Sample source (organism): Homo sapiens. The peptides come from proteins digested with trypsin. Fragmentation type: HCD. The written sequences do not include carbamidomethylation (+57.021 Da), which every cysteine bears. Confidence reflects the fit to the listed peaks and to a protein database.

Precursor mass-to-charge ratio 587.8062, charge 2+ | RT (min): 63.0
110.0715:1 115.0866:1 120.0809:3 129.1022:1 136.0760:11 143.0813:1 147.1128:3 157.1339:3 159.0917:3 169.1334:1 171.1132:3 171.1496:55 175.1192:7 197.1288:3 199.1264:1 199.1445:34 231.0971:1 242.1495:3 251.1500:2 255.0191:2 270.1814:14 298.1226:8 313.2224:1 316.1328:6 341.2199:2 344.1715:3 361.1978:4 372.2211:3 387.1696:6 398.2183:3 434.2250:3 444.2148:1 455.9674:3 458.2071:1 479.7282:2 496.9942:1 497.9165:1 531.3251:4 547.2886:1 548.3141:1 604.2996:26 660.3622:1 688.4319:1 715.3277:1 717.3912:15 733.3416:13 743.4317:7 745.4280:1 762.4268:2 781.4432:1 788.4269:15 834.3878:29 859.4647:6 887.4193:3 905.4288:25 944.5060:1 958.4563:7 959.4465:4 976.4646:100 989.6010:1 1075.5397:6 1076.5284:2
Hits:
1. VVAATEGWWR - 99%
Calculated mass: 1173.5931 Da; Protein: Protein fuzzy homolog (FUZ, Q9BT04); Protein's organism: Homo sapiens
Peaks accounted for:
110.0715 1 unassigned
115.0866 1 AA-CO internal
120.0809 3 unassigned
129.1022 1 unassigned
136.0760 11 unassigned
143.0813 1 AA internal
147.1128 3 unassigned
157.1339 3 unassigned
159.0917 3 imm(W)
169.1334 1 unassigned
171.1132 3 VA internal
171.1496 55 a2
175.1192 7 y1
197.1288 3 unassigned
199.1264 1 unassigned
199.1445 34 b2
231.0971 1 TE internal
242.1495 3 VAA internal
251.1500 2 unassigned
255.0191 2 unassigned
270.1814 14 b3
298.1226 8 unassigned
313.2224 1 a4
316.1328 6 unassigned
341.2199 2 b4
344.1715 3 y2-NH3
361.1978 4 y2
372.2211 3 unassigned
387.1696 6 unassigned
398.2183 3 unassigned
434.2250 3 unassigned
444.2148 1 y7-H2O(2+)
455.9674 3 unassigned
458.2071 1 unassigned
479.7282 2 y8-H2O(2+)
496.9942 1 unassigned
497.9165 1 unassigned
531.3251 4 unassigned
547.2886 1 unassigned
548.3141 1 unassigned
604.2996 26 y4
660.3622 1 unassigned
688.4319 1 unassigned
715.3277 1 y5-H2O
717.3912 15 unassigned
733.3416 13 y5
743.4317 7 unassigned
745.4280 1 unassigned
762.4268 2 unassigned
781.4432 1 unassigned
788.4269 15 unassigned
834.3878 29 y6
859.4647 6 unassigned
887.4193 3 y7-H2O
905.4288 25 y7
944.5060 1 unassigned
958.4563 7 y8-H2O
959.4465 4 y8-NH3
976.4646 100 y8
989.6010 1 unassigned
1075.5397 6 y9
1076.5284 2 unassigned